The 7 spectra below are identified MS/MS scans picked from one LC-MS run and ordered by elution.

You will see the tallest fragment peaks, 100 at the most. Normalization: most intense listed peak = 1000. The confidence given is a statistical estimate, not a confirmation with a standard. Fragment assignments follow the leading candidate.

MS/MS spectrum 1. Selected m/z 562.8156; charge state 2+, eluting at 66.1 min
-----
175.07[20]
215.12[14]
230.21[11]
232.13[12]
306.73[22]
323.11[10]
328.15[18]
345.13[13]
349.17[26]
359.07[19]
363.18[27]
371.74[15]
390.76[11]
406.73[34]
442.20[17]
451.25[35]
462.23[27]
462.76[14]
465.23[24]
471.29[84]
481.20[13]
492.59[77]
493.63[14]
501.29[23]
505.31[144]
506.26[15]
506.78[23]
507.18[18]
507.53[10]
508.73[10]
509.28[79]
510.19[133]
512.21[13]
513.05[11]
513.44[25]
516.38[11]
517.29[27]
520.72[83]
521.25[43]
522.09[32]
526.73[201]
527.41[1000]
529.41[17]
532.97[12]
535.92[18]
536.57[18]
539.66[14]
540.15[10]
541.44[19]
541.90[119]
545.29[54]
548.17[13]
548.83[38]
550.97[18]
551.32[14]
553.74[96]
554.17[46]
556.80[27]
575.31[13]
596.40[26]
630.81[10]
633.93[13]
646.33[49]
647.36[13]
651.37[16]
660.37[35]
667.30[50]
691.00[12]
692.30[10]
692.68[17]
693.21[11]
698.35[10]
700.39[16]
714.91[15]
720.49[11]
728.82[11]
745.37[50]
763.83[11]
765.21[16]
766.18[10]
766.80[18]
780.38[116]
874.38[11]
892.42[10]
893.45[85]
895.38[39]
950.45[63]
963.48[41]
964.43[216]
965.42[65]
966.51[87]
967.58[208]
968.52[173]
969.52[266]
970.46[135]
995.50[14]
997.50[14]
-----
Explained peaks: y6 = 660.37; b1 +[+304.2071]-C[+57.0215] = 465.23; b2 +M = 596.40; b3 +A = 667.30; b4 +L = 780.38; b5 +L = 893.45; b6 +G = 950.45; p-H2O²⁺ = 553.74
Best hit: [+304.2071]-C[+57.0215]MALLGR
Estimated probability: 0.90
Other possibilities: none found
Modifications: a TMTpro tag on the N-terminus and carbamidomethylation on C1
Molecular formula: C41[13C]7H86N12[15N]2O12S2
Precursor error: -0.0 ppm
Matched intensity: 10%
Precursor neutral mass: 1123.617 Da

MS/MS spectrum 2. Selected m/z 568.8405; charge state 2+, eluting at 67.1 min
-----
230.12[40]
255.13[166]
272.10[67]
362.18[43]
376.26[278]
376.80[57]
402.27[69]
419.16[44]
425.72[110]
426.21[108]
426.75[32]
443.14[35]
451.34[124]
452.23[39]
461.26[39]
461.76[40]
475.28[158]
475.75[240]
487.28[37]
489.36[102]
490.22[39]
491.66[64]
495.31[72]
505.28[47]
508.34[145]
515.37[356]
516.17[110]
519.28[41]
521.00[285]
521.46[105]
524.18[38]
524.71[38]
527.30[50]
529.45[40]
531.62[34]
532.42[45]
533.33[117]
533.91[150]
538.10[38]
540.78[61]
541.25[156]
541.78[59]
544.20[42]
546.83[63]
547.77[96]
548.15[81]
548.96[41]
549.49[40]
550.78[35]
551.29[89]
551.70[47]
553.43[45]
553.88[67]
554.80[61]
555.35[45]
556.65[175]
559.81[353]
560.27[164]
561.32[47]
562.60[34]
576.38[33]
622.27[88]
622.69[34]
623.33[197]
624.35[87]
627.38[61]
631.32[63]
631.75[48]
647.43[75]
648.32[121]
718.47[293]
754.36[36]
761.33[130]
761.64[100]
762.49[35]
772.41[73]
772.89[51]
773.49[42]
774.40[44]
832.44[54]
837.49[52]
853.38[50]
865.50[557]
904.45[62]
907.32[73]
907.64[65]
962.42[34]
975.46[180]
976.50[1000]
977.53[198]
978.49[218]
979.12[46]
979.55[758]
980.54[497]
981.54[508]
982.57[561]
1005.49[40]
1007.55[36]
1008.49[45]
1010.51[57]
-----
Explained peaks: y2 +PR = 272.10; y3 +F = 419.16; y6 +SAA = 648.32; y7 +L = 761.33; b1 +[+304.2071]-A = 376.26; b2 +L = 489.36; b3 +S = 576.38; b4 +A = 647.43; b5 +A = 718.47; b6 +F = 865.50; b7 +P = 962.42; y2-NH3 = 255.13; y6-NH3 = 631.32; a2 = 461.26; p-H2O²⁺ = 559.81
Best hit: [+304.2071]-ALSAAFPR
Estimated probability: 0.98
Other possibilities: none found
Modifications: a TMTpro tag on the N-terminus
Molecular formula: C46[13C]7H86N12[15N]2O13
Precursor error: -0.9 ppm
Matched intensity: 19%
Precursor neutral mass: 1135.666 Da

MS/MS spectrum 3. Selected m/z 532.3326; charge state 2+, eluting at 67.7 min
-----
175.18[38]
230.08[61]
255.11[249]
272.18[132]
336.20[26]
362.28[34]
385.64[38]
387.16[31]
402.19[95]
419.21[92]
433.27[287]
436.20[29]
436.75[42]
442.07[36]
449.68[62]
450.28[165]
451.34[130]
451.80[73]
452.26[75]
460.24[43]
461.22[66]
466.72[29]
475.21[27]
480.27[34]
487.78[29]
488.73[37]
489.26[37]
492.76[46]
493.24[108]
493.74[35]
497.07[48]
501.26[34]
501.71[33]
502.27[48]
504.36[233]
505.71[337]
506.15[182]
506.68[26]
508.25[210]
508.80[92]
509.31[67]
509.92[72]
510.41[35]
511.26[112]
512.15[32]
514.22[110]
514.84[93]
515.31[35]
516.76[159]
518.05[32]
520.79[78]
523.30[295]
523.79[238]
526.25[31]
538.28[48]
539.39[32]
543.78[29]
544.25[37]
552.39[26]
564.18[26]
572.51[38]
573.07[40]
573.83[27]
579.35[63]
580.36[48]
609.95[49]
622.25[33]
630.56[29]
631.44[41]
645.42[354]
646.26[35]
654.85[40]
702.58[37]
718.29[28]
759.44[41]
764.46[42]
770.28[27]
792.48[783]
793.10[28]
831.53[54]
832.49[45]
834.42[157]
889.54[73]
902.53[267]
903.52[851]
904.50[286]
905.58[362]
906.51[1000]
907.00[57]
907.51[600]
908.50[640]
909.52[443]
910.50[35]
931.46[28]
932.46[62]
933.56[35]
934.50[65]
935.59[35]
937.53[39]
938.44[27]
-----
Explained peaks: y1 +R = 175.18; y2 +P = 272.18; y3 +F = 419.21; y5 +VL = 631.44; b1 +[+304.2071]-G = 362.28; b2 +A = 433.27; b4 +VL = 645.42; b5 +F = 792.48; b6 +P = 889.54; y2-NH3 = 255.11; y3-NH3 = 402.19; a3 = 504.36; b3-H2O or y4-H2O = 514.22; p-H2O²⁺ = 523.30; b4 M+1 = 646.26
Best hit: [+304.2071]-GAVLFPR
Estimated probability: 0.90
Other possibilities: none found
Modifications: a TMTpro tag on the N-terminus
Molecular formula: C44[13C]7H83N11[15N]2O11
Precursor error: -0.4 ppm
Matched intensity: 24%
Precursor neutral mass: 1062.651 Da

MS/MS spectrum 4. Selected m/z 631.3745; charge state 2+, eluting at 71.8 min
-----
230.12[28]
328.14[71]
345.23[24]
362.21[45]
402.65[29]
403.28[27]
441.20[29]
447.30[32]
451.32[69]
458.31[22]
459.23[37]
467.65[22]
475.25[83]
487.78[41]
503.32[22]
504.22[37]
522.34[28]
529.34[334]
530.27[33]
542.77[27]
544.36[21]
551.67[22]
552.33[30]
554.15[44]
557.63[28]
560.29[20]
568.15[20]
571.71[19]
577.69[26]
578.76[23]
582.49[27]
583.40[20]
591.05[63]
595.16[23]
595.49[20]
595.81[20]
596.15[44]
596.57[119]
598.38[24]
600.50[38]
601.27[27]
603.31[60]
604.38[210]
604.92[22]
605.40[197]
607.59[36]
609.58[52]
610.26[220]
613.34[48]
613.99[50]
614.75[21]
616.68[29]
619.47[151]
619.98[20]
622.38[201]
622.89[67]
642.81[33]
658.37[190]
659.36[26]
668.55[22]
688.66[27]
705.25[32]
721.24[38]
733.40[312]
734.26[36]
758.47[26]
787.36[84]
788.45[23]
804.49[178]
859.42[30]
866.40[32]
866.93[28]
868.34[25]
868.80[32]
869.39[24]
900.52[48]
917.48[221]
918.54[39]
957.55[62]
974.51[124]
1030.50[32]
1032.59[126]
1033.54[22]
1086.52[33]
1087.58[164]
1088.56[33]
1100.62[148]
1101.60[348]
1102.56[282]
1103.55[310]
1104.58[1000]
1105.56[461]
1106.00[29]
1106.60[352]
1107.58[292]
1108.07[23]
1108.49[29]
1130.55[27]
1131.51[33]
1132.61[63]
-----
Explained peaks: y3 +GLR = 345.23; y4 +I = 458.31; y5 +A = 529.34; y6 +E = 658.37; y7 +E = 787.36; y8 +I = 900.52; b1 +[+304.2071]-G = 362.21; b2 +I = 475.25; b3 +E = 604.38; b4 +E = 733.40; b5 +A = 804.49; b6 +I = 917.48; b7 +G = 974.51; b8 +L = 1087.58; y3-NH3 = 328.14; a2 = 447.30; p-H2O²⁺ = 622.38; y5 M+1 = 530.27; y6 M+1 = 659.36; b4 M+1 = 734.26; y7 M+1 = 788.45; b6 M+1 = 918.54; b8 M+1 = 1088.56
Best hit: [+304.2071]-GIEEAIGLR
Estimated probability: 0.99
Other possibilities: none found
Modifications: a TMTpro tag on the N-terminus
Molecular formula: C49[13C]7H97N13[15N]2O17
Precursor error: -1.4 ppm
Matched intensity: 29%
Precursor neutral mass: 1260.734 Da

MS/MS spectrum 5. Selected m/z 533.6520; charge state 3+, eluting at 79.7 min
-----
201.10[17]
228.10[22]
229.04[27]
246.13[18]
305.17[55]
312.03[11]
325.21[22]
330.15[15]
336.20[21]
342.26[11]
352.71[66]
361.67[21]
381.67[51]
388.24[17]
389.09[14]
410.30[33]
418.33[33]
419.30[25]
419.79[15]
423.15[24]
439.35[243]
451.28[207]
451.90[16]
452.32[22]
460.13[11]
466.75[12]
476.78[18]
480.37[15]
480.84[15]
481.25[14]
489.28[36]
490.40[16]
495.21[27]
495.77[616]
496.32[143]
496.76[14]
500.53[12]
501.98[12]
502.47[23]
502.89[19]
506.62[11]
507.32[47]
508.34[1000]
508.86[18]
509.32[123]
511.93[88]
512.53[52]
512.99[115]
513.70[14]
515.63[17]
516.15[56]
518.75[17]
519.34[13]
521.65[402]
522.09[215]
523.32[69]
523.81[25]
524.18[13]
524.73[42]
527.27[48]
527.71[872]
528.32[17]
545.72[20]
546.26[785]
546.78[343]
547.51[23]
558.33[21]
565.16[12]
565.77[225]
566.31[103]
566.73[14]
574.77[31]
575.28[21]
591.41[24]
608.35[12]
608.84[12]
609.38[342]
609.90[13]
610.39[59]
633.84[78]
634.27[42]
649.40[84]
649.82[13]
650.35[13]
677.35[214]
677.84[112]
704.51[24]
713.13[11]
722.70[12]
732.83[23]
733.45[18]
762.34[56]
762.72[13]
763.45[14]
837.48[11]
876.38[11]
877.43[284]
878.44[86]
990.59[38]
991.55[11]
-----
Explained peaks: y1 +K[+304.2071] = 451.28; y2 +G = 508.34; y3 +T = 609.38; y3²⁺ = 305.17; y4²⁺ +L = 361.67; b1 +[+304.2071]-L = 418.33; b2 +A = 489.28; b3 +C[+57.0215] = 649.40; b4 +L = 762.34; b4²⁺ = 381.67; b5 +D = 877.43; b5²⁺ = 439.35; b6 +L = 990.59; b6²⁺ = 495.77; b7²⁺ +T = 546.26; b8²⁺ +G = 574.77; b8-H2O²⁺ = 565.77; p-H2O³⁺ = 527.71; b2 M+1 = 490.40; b5 M+1 = 878.44; b6 M+1 = 991.55
Best hit: [+304.2071]-LAC[+57.0215]LDLTGK[+304.2071]
Estimated probability: 0.99
Other possibilities: none found
Modifications: a TMTpro tag on the N-terminus, carbamidomethylation on C3 and a TMTpro tag on K9
Molecular formula: C58[13C]14H125N13[15N]4O20S
Precursor error: -1.1 ppm
Matched intensity: 60%
Precursor neutral mass: 1597.934 Da

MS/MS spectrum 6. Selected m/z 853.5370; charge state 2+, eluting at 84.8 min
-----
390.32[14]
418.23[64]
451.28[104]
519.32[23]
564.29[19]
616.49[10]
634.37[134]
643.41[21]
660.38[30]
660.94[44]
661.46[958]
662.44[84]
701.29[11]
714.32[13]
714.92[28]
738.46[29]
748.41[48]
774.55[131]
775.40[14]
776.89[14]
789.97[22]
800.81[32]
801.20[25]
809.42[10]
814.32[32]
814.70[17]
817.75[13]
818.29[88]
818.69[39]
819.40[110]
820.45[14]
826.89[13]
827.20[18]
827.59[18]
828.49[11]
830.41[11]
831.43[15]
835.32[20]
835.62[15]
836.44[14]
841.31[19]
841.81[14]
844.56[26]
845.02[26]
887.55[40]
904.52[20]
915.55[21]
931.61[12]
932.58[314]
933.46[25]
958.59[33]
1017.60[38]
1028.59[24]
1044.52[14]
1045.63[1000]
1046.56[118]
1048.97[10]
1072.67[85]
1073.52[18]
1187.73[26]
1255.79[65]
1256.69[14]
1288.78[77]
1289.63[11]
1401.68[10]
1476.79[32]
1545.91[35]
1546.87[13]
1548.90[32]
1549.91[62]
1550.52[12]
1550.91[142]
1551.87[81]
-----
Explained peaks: y1 +K[+304.2071] = 451.28; y3 +PL = 661.46; y4 +I = 774.55; y5 +L = 887.55; y6 +A = 958.59; y7 +N = 1072.67; y8 +D = 1187.73; y9 +T = 1288.78; b1 +[+304.2071]-I = 418.23; b2 +T = 519.32; b3 +D = 634.37; b4 +N = 748.41; b5 +A = 819.40; b6 +L = 932.58; b7 +I = 1045.63; b9 +PL = 1255.79; y3-H2O = 643.41; b6-NH3 = 915.55; b7-NH3 = 1028.59; a7 = 1017.60; p-H2O²⁺ = 844.56; y3 M+1 = 662.44; y4 M+1 = 775.40; b5 M+1 = 820.45; b6 M+1 = 933.46; b7 M+1 = 1046.56; y7 M+1 = 1073.52; b9 M+1 = 1256.69; y9 M+1 = 1289.63
Best hit: [+304.2071]-ITDNALIPLK[+304.2071]
Estimated probability: 0.99
Other possibilities: none found
Modifications: a TMTpro tag on the N-terminus and a TMTpro tag on K10
Molecular formula: C66[13C]14H138N14[15N]4O21
Precursor error: -2.4 ppm
Matched intensity: 76%
Precursor neutral mass: 1705.059 Da

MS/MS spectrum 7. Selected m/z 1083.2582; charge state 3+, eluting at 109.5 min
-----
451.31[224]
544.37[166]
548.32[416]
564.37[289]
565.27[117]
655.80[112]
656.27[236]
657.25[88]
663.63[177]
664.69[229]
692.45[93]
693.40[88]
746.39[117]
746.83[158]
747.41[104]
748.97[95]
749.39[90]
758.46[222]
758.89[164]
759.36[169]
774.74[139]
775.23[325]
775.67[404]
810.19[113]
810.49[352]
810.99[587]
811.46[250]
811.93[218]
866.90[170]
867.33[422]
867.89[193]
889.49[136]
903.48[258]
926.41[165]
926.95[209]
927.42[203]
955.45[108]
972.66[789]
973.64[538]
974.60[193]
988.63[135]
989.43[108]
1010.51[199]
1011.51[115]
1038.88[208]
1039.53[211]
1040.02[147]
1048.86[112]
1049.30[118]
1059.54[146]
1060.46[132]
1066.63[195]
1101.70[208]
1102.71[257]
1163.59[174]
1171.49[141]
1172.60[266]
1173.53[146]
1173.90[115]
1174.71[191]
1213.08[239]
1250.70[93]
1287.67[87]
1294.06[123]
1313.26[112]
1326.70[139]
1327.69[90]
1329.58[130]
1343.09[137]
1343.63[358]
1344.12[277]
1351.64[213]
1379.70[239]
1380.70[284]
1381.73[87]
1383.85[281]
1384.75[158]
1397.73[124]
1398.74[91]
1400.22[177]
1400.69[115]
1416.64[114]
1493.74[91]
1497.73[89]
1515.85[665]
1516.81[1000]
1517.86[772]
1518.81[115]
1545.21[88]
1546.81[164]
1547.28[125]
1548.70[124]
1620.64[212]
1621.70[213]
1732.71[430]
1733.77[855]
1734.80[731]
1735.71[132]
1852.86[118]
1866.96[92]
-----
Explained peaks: y1 +K[+304.2071] = 451.31; y2 +L = 564.37; y6 = 972.66; y7 +E = 1101.70; y8 +A = 1172.60; y11 +PFV = 1515.85; y17²⁺ = 1039.53; b7 = 1010.51; b12 = 1548.70; b12²⁺ = 775.23; b13²⁺ +A = 810.49; b14 +L = 1732.71; b14²⁺ = 867.33; y4-H2O or y11²⁺ = 758.46; b23²⁺ or y22²⁺ = 1343.09; y2 M+1 = 565.27; y6 M+1 = 973.64; b7 M+1 = 1011.51; y8 M+1 = 1173.53
Best hit: [+304.2071]-DGSFDLAC[+57.0215]SAYGALPFVAEPVLVLK[+304.2071]
Estimated probability: 0.90
Other possibilities: none found
Modifications: a TMTpro tag on the N-terminus, carbamidomethylation on C8 and a TMTpro tag on K25
Molecular formula: C138[13C]14H237N29[15N]4O42S
Precursor error: +1.0 ppm
Matched intensity: 26%
Precursor neutral mass: 3246.753 Da

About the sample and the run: Species sampled: Streptomyces formicae. Peptides were produced with trypsin as the protease. Acquired on Orbitrap Eclipse with CID. Low-resolution MS/MS; allow 0.5 m/z on fragment masses.